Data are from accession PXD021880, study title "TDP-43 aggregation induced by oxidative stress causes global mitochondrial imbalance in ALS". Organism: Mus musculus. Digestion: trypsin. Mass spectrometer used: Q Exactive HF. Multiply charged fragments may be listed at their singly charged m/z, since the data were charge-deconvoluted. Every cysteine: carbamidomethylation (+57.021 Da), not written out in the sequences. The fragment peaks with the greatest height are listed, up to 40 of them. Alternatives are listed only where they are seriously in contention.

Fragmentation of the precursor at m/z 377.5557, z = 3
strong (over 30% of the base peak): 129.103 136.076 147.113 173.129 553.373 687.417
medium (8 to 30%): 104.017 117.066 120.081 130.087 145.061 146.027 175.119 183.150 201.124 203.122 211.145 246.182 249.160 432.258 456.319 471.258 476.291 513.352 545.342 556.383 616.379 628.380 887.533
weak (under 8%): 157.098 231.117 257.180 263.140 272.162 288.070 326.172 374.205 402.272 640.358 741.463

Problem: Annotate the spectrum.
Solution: 175.119 y1; 545.342 y5; 616.379 y6; 687.417 y7; 201.124 b2; 272.162 b3; 173.129 a2

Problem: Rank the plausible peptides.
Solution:
1) ISATAAAAVLSR, near certain, 99%

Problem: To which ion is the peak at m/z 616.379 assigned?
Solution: m/z 616.379 is assigned as y6, that is, the last 6 residues (AAVLSR), charge 1+.

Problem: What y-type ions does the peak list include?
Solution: y1, y5, y6 and y7.